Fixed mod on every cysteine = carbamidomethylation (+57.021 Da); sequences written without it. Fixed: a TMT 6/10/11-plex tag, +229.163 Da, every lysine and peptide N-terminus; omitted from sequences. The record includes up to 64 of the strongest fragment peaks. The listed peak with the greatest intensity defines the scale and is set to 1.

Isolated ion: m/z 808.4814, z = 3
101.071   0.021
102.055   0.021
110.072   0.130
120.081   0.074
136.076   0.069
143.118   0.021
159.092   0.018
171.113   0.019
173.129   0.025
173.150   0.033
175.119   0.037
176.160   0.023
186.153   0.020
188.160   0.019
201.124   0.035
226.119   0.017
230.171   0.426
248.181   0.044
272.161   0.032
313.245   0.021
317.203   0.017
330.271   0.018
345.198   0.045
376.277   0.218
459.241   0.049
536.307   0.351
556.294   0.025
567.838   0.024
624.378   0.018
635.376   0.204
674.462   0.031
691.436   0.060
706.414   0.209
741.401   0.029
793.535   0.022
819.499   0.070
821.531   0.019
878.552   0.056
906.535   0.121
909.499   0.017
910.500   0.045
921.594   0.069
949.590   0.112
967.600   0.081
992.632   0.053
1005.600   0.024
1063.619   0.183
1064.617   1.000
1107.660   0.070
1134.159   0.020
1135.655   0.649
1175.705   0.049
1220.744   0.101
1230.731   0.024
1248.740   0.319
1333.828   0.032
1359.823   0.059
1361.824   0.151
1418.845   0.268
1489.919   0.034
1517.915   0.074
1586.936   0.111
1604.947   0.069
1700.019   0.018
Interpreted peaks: y1 = 376.28, y2 = 536.31, y3 = 635.38, y4 = 706.41, y5 = 819.50, y6 = 906.54, y7 = 1005.60, y9 = 1175.71, y11 = 1359.82, b1 = 317.20, b2 = 674.46, b3 = 821.53, b4 = 878.55, b5 = 949.59, b6 = 1064.62, b7 = 1135.66, b8 = 1248.74, b9 = 1361.82, b10 = 1418.85, b11 = 1517.92, b12 = 1604.95, y4-NH3++ = 345.20, b8-H2O = 1230.73, b12-H2O = 1586.94, b13-H2O = 1700.02, a3 = 793.54, a5 = 921.59, a7 = 1107.66, a8 = 1220.74, a9 = 1333.83, a11 = 1489.92, internal-LG-CO = 143.12, internal-LG = 171.11, internal-SL-CO = 173.13, internal-SL = 201.12, internal-SLA = 272.16, imm. F = 120.08, intact tag = 230.17
Leading candidate: SKFGAN[+0.9840]AILGVSLAVCK (very strong)
PTMs: deamidation on N6; Elemental formula: C101[13C]12H190N23[15N]3O29S; Calculated monoisotopic mass: 2422.4226 Da; Share of listed intensity explained: 83%; Bond coverage: 16 of 16; Residues the ladder does not order: none

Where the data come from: Sample source (organism): Homo sapiens. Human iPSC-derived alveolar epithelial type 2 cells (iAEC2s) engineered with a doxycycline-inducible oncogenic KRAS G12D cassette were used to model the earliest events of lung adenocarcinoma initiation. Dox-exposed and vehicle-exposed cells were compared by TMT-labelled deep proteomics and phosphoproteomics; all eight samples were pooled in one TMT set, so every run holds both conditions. Conditions of this sample: strain: iPSC line with NKX2-1 GFP and SFTPC tdTomato reporters; material: iPSC-derived alveolar epithelial type 2 cells; genotype: doxycycline-inducible KRAS G12D in AAVS1; extract: whole proteome; tmt mix: doxycycline vs vehicle. Digest: trypsin. MS instrument: Q Exactive HF-X. Where isotope peaks gave a fragment's charge, it was converted to its singly charged m/z.